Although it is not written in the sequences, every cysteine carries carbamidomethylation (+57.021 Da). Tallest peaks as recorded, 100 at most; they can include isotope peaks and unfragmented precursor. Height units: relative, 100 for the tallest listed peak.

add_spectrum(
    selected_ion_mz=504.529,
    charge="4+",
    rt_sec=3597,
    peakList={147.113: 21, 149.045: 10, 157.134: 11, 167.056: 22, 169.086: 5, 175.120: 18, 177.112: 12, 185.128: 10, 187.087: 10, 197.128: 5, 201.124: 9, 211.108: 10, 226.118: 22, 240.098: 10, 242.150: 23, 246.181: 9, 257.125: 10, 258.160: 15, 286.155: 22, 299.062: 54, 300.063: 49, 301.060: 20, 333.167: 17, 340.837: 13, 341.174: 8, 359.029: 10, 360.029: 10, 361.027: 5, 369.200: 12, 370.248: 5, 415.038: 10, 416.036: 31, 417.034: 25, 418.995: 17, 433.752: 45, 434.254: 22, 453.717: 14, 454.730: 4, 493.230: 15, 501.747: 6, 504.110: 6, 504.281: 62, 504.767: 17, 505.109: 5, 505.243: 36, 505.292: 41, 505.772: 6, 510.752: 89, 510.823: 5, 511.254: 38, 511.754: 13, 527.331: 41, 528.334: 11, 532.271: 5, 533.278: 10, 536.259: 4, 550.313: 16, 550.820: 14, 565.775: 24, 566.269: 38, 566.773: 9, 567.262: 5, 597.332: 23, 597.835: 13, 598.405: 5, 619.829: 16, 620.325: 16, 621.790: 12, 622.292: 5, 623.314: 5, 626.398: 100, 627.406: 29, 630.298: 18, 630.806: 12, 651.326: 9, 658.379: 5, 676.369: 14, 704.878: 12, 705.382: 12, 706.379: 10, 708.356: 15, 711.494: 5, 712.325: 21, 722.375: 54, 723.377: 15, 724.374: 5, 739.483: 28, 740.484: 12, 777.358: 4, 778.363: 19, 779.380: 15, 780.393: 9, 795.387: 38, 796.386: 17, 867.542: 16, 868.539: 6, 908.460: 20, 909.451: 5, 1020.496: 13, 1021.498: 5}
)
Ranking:
1. (carb)-RITLVLQQPQSGGPQGHR, probability 99%
Modified residues: carbamylation on the N-terminus
Chemical formula: C85H143N31O26
Explained intensity: 38%
From protein: Chromodomain-helicase-DNA-binding protein 8 (CHD8, Q9HCK8)
Observed mass: 2014.087 Da
Residues the ladder does not order: R1-L4, P9-Q10, G12-Q15, G16-H17
Peak assignments:
ion	m/z
y1	175.12
y10^3	340.84
y10^3+i	341.17
y3	369.20
b6^2	370.25
y9-NH3^2	453.72
y10-H2O^2	501.75
y10^2	510.75
y10^2+i	511.25
y10^2+2i	511.75
b4	527.33
b4+i	528.33
y11-H2O^2	565.78
y11-NH3^2	566.27
y11-NH3^2+i	566.77
a5	598.41
b5	626.40
b5+i	627.41
y12-NH3^2	630.30
y12-NH3^2+i	630.81
y7	708.36
b6	739.48
b6+i	740.48
y8-NH3	778.36
y8	795.39
y8+i	796.39
b7	867.54
b7+i	868.54
y10	1020.50
y10+i	1021.50

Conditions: The biological source of the sample is Homo sapiens. Sample details: strain: U2OS; treatment: untreated; time: 0 h; extract: His10-SUMO-2 conjugate purification (denaturing). Proteolytic enzyme: trypsin. Fragmented by HCD.